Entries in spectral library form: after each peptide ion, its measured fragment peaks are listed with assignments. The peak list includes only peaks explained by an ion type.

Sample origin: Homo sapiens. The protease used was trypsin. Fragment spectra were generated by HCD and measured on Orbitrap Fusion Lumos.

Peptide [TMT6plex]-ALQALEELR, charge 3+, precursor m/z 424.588
[157.134, 7.9%] (internal AL-CO)
[158.092, 18.1%] (y1-NH3)
[175.119, 45.3%] (y1)
[185.129, 3.8%] (internal AL)
[215.139, 13.6%] (internal LE-CO)
[230.170, 63.4%] (whole tag)
[231.098, 5.3%] (internal EE-CO)
[241.082, 5.4%] (internal EE-H2O)
[243.134, 9.4%] (internal LE)
[259.093, 10.0%] (internal EE)
[271.177, 12.8%] (y2-NH3)
[273.213, 17.0%] (a1)
[288.203, 58.5%] (y2)
[301.208, 77.2%] (b1)
[372.177, 3.8%] (internal LEE)
[386.298, 13.1%] (a2)
[399.236, 6.0%] (y3-H2O)
[414.292, 88.8%] (b2)
[417.246, 29.5%] (y3)
[514.354, 12.7%] (a3)
[528.278, 15.8%] (y4-H2O)
[542.350, 100.0%] (b3)
[546.288, 72.3%] (y4)
[585.391, 10.9%] (a4)
[596.360, 11.5%] (b4-NH3)
[613.387, 49.6%] (b4)
[659.372, 29.5%] (y5)
[730.409, 22.6%] (y6)
How sure: 99%

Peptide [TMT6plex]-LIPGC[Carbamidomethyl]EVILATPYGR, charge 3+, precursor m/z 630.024
[133.042, 5.6%] (imm. C(cam))
[136.075, 9.2%] (imm. Y)
[175.118, 8.9%] (y1)
[199.180, 6.1%] (internal IL-CO)
[227.175, 3.6%] (internal IL)
[230.169, 14.9%] (whole tag)
[233.128, 6.0%] (internal PY-CO)
[261.123, 4.6%] (internal PY)
[290.080, 5.7%] (internal C[Carbamidomethyl]E)
[315.112, 4.7%] (internal PGC[Carbamidomethyl])
[343.254, 21.0%] (b1)
[395.204, 3.4%] (y3)
[428.344, 4.8%] (a2)
[444.155, 18.1%] (internal PGC[Carbamidomethyl]E)
[456.338, 100.0%] (b2)
[475.230, 13.6%] (y4-NH3)
[492.256, 31.4%] (y4)
[543.224, 3.6%] (internal PGC[Carbamidomethyl]EV)
[593.304, 27.9%] (y5)
[610.412, 26.6%] (b4)
[646.332, 7.1%] (y6-H2O)
[664.341, 53.4%] (y6)
[742.444, 3.7%] (a5)
[759.413, 7.5%] (y7-H2O)
[770.443, 16.6%] (b5)
[777.425, 55.7%] (y7)
[871.492, 8.6%] (a6)
[872.499, 9.0%] (y8-H2O)
[890.509, 35.0%] (y8)
[899.486, 75.5%] (b6)
[970.560, 4.7%] (a7)
[989.578, 6.0%] (y9)
[998.554, 36.4%] (b7)
[1111.639, 6.6%] (b8)
[1112.638, 6.8%] (b8 isotope)
How sure: 99%